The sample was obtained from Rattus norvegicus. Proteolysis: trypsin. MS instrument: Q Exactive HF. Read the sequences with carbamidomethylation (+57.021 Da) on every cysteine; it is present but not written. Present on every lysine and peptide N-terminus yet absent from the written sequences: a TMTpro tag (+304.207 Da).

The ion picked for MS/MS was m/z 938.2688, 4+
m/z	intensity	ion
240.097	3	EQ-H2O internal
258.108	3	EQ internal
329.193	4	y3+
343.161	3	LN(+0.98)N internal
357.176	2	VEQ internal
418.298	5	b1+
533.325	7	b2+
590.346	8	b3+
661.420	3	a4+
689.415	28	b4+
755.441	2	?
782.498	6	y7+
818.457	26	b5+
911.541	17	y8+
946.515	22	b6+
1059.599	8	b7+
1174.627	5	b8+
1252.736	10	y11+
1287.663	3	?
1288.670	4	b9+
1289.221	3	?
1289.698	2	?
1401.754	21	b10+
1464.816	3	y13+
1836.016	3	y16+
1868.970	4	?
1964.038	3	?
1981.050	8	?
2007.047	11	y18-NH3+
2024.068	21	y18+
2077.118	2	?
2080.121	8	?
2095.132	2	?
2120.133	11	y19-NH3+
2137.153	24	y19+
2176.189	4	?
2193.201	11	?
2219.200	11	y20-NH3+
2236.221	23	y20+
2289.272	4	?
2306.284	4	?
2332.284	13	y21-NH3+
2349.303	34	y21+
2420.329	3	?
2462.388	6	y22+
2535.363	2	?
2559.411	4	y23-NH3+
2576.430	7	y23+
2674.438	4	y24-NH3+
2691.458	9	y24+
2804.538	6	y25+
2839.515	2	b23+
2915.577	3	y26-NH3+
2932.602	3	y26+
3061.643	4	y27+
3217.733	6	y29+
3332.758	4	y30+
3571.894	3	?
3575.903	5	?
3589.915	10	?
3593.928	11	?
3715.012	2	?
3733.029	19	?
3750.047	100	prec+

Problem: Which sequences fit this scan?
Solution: IDGVEQLN(+0.98)NILVIGMTNRPDLIDEALLRPGR (high, 98%)